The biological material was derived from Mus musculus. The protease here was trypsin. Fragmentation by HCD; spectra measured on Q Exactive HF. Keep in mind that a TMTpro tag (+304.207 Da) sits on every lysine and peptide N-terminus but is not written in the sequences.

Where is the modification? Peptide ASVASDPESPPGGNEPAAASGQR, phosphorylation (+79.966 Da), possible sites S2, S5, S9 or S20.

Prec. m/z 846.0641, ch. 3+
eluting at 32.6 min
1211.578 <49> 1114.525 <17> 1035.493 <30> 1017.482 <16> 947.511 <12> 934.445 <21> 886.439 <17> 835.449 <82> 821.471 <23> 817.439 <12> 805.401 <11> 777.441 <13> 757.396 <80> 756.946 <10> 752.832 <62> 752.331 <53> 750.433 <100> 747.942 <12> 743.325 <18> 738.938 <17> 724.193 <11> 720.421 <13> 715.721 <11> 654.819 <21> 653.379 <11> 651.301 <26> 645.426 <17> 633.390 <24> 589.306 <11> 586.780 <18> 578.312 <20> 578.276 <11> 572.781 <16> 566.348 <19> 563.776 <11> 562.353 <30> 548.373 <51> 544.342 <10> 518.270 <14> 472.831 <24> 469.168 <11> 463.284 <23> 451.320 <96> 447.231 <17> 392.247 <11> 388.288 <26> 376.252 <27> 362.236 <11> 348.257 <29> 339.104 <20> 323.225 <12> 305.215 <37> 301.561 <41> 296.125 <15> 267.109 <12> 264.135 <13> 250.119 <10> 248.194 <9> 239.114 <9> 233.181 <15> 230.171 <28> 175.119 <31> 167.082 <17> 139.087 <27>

The peptide is ASVASDPES[+79.9663]PPGGNEPAAASGQR, with the modification on S9. Localization to S9 is in line with b5 at 720.421 and b6 at 835.449; localization to S5 is not. b3 at 562.353, b4 at 633.390 and b6 at 835.449 will fit S9 but will not fit S2. Modification at S9 explains y14²⁺ at 654.819, y8 at 757.396 and y13 at 1211.578; modification at S20 does not.

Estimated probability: 99%
Explained peaks: y1 175.119 | tag ion 305.215 | a1 348.257 | b1 376.252 | y4 447.231 | b2 463.284 | y5 518.270 | b3-H2O 544.342 | b3 562.353 | y6 589.306 | b4 633.390 | y14²⁺ 654.819 | b5 720.421 | y8 757.396 | b6-H2O 817.439 | b6 835.449 | y9 886.439 | y12 1114.525 | y13 1211.578